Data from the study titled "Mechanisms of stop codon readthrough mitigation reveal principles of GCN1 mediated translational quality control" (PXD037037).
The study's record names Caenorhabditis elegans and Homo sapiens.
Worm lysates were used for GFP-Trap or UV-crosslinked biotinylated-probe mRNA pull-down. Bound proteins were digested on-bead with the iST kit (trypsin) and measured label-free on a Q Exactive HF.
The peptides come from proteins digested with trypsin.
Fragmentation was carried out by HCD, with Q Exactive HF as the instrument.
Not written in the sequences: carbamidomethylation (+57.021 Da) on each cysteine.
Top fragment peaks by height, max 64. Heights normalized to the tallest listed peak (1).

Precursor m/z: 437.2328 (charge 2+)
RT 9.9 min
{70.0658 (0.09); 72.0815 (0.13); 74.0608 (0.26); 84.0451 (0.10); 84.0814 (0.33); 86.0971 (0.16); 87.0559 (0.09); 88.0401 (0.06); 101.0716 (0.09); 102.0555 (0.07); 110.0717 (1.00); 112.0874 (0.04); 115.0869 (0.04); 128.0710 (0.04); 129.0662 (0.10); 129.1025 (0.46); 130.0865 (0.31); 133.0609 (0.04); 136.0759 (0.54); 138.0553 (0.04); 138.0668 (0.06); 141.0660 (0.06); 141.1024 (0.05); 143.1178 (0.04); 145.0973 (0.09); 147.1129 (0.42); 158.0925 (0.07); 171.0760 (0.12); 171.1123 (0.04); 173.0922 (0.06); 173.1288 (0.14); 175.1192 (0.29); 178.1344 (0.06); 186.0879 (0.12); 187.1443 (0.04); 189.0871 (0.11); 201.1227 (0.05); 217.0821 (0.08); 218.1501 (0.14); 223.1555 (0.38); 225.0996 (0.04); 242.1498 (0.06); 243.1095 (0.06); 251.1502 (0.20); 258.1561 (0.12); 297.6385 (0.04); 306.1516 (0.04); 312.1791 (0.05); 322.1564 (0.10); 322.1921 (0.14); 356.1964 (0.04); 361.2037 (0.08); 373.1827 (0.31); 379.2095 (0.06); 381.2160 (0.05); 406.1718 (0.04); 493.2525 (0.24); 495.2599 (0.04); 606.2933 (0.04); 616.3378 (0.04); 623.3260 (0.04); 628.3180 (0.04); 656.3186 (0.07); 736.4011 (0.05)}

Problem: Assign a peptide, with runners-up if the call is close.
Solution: HIQNYAK (confidence 0.99)

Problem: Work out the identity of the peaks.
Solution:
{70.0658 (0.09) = unknown; 72.0815 (0.13) = unknown; 74.0608 (0.26) = unknown; 84.0451 (0.10) = immonium Q-NH3; 84.0814 (0.33) = immonium K-NH3; 86.0971 (0.16) = immonium L/I; 87.0559 (0.09) = immonium N; 88.0401 (0.06) = unknown; 101.0716 (0.09) = immonium Q; 102.0555 (0.07) = unknown; 110.0717 (1.00) = immonium H; 112.0874 (0.04) = unknown; 115.0869 (0.04) = unknown; 128.0710 (0.04) = unknown; 129.0662 (0.10) = unknown; 129.1025 (0.46) = y1-H2O; 130.0865 (0.31) = y1-NH3; 133.0609 (0.04) = unknown; 136.0759 (0.54) = immonium Y; 138.0553 (0.04) = unknown; 138.0668 (0.06) = unknown; 141.0660 (0.06) = unknown; 141.1024 (0.05) = unknown; 143.1178 (0.04) = unknown; 145.0973 (0.09) = unknown; 147.1129 (0.42) = y1; 158.0925 (0.07) = unknown; 171.0760 (0.12) = unknown; 171.1123 (0.04) = unknown; 173.0922 (0.06) = unknown; 173.1288 (0.14) = unknown; 175.1192 (0.29) = unknown; 178.1344 (0.06) = unknown; 186.0879 (0.12) = unknown; 187.1443 (0.04) = unknown; 189.0871 (0.11) = unknown; 201.1227 (0.05) = y2-NH3; 217.0821 (0.08) = unknown; 218.1501 (0.14) = y2; 223.1555 (0.38) = a2; 225.0996 (0.04) = unknown; 242.1498 (0.06) = int IQ; 243.1095 (0.06) = int QN; 251.1502 (0.20) = b2; 258.1561 (0.12) = unknown; 297.6385 (0.04) = unknown; 306.1516 (0.04) = unknown; 312.1791 (0.05) = unknown; 322.1564 (0.10) = unknown; 322.1921 (0.14) = unknown; 356.1964 (0.04) = int IQN; 361.2037 (0.08) = b3-H2O; 373.1827 (0.31) = unknown; 379.2095 (0.06) = b3; 381.2160 (0.05) = y3; 406.1718 (0.04) = int QNY; 493.2525 (0.24) = b4; 495.2599 (0.04) = y4; 606.2933 (0.04) = y5-NH3; 616.3378 (0.04) = unknown; 623.3260 (0.04) = unknown; 628.3180 (0.04) = a5; 656.3186 (0.07) = b5; 736.4011 (0.05) = y6}

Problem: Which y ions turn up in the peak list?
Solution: y1, y2, y3, y4 and y6.